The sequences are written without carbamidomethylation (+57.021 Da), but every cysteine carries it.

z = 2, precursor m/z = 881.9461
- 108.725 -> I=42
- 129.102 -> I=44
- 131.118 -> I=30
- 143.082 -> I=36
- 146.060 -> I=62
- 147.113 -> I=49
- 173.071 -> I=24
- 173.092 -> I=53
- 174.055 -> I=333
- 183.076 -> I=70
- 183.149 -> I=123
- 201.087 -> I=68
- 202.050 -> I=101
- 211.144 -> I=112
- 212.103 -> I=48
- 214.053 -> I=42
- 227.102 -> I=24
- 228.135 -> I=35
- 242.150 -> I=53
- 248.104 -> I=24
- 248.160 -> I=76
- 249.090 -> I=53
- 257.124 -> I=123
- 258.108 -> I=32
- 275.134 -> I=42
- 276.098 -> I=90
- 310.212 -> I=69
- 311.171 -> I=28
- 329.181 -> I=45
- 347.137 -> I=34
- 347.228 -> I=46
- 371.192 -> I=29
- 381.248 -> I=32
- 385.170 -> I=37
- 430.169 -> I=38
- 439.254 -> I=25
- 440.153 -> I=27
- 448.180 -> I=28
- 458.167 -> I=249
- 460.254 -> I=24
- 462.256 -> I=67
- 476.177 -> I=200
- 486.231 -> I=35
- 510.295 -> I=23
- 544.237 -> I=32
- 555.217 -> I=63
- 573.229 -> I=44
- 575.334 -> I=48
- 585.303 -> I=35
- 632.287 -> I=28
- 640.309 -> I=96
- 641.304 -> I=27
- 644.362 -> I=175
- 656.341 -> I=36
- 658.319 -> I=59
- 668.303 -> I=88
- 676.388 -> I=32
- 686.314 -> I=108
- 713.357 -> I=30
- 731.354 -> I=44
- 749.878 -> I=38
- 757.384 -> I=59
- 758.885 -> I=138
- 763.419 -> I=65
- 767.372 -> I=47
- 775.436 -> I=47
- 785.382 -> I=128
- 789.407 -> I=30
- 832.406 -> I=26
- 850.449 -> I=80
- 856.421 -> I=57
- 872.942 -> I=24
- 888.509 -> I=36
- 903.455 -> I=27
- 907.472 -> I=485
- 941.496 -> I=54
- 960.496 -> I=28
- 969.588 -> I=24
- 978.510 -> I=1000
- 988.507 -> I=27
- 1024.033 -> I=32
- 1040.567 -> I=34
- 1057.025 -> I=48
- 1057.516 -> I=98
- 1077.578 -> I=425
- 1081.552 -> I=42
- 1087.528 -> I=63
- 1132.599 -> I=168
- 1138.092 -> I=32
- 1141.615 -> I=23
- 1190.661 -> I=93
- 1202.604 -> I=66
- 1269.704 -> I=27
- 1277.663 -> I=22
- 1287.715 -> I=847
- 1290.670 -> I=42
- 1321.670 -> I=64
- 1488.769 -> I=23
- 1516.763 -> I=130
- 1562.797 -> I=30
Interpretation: EAGW[Dioxidation]PLVAGSSTLDVTK (90%)
Modifications: dioxidation on W4
Molecular formula: C77H123N19O28
Precursor error: -0.5 ppm
Matched intensity: 66%
Backbone bonds with an ion: 15 of 16
Order not fixed by the main ion series: E1-A2
Interpreted peaks: 147.113 [y1] | 248.160 [y2] | 347.228 [y3] | 462.256 [y4] | 575.334 [y5] | 676.388 [y6] | 763.419 [y7] | 850.449 [y8] | 907.472 [y9] | 978.510 [y10] | 1077.578 [y11] | 1190.661 [y12] | 1287.715 [y13] | 644.362 [y13++] | 1562.797 [y15] | 201.087 [b2] | 258.108 [b3] | 476.177 [b4] | 573.229 [b5] | 686.314 [b6] | 785.382 [b7] | 856.421 [b8] | 129.102 [y1-H2O] | 960.496 [y10-H2O] | 1269.704 [y13-H2O] | 1488.769 [y14-NH3] | 183.076 [b2-H2O] | 458.167 [b4-H2O] | 555.217 [b5-H2O] | 668.303 [b6-H2O] | 767.372 [b7-H2O] | 173.092 [a2] | 448.180 [a4] | 658.319 [a6] | 757.384 [a7] | 872.942 [precursor-H2O++] | 183.149 [int PL-CO] | 211.144 [int PL] | 228.135 [int VAG] | 248.104 [int GW[Dioxidation]-CO] | 276.098 [int GW[Dioxidation]] | 310.212 [int PLV] | 347.137 [int AGW[Dioxidation]] | 381.248 [int PLVA] | 486.231 [int GW[Dioxidation]PL]

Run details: Protease used: trypsin. MS2 spectra: HCD, acquired on Orbitrap Exploris 480.